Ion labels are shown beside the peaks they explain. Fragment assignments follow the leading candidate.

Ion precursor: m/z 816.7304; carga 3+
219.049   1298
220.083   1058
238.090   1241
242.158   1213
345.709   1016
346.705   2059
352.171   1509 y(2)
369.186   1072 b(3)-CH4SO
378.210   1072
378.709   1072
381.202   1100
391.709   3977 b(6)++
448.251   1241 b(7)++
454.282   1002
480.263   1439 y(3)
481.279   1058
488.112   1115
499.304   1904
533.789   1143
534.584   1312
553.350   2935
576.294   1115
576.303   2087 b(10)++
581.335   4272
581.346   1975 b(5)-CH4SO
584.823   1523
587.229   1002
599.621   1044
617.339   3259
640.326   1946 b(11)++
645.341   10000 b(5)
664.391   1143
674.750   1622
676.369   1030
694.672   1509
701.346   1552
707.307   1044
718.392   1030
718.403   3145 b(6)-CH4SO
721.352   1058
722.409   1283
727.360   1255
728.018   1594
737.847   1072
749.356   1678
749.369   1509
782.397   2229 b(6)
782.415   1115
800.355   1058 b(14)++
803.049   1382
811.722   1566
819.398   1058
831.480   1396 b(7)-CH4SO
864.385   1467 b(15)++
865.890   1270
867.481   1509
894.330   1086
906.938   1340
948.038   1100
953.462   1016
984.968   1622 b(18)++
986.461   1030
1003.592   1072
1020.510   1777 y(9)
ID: M[+15.9949]REIVHIQAGQC[+45.9877]GNQIGAKFW (confidence 45%); or M[+15.9949]REIVHLQAGQC[+45.9877]GNQIGAKFW (confidence 45%)
Precursor neutral mass: 2447.169 Da

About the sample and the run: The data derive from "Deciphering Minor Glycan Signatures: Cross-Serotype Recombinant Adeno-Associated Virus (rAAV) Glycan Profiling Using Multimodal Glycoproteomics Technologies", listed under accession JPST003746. Conditions of this sample: organism: adeno-associated virus (recombinant vector); strain: AAV serotype 5; material: purified recombinant AAV vector preparation. The proteins were cleaved with Asp-N. Data acquired on timsTOF fleX MALDI-2.